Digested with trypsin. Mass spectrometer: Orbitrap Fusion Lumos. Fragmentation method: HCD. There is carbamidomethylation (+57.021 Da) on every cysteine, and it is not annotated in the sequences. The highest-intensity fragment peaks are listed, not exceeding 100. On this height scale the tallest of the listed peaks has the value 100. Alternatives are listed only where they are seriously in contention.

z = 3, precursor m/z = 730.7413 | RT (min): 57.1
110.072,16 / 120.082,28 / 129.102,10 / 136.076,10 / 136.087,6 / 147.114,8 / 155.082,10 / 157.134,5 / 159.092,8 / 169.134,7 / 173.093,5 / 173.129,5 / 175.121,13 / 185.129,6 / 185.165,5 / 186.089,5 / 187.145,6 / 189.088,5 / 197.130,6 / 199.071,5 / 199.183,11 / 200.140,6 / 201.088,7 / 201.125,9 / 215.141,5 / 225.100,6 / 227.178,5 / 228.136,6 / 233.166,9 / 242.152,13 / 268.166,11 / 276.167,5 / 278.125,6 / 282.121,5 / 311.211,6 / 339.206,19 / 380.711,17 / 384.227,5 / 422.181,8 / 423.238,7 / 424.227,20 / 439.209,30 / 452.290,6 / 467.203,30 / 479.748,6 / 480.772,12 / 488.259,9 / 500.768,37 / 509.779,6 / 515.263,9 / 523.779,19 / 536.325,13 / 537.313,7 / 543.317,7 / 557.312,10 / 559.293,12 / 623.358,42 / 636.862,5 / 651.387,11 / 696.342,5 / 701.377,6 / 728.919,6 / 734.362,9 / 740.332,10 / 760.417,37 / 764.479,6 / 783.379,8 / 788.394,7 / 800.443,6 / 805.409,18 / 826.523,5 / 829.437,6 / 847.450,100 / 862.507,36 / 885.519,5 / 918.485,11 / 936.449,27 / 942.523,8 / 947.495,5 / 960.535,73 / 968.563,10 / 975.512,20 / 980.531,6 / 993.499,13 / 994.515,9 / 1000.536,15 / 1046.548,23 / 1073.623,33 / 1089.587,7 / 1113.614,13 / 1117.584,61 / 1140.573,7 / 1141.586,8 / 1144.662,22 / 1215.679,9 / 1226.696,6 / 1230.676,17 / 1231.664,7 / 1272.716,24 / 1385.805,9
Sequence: ANSGHPGIALGAAIISHSLFTR (confidence 90%)
Modifications: none
Error: +14.4 ppm
Matched intensity: 71%
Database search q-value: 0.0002
Precursor neutral mass: 2189.202 Da
Assignments:
Imm-H 110.072
Imm-F 120.082
int. PG 155.082
int. IA-CO 157.134
int. IS-CO 173.129
y1+ 175.121
int. IA 185.129
b2+ 186.089
int. II-CO 199.183
int. IS 201.125
b5-H2O++ 225.100
int. II 227.178
int. GIA 242.152
int. PGI 268.166
y2+ 276.167
int. SGH 282.121
int. PGIA 339.206
y6++ 380.711
y3+ 423.238
y7++ 424.227
a5+ 439.209
int. PGIAL 452.290
b5+ 467.203
b11-NH3++ 479.748
y8++ 480.772
b11++ 488.259
b12-NH3++ 515.263
b12++ 523.779
y4+ 536.325
y9++ 537.313
b13++ 559.293
y5+ 623.358
y12++ 636.862
y14++ 728.919
b8+ 734.362
y6+ 760.417
b9+ 805.409
y7-H2O+ 829.437
y7+ 847.450
y17++ 862.507
b10+ 918.485
y8-H2O+ 942.523
y8+ 960.535
b11+ 975.512
b12+ 1046.548
y9+ 1073.623
a13+ 1089.587
b13+ 1117.584
y10+ 1144.662
y11+ 1215.679
b14+ 1230.676
y12+ 1272.716
y13+ 1385.805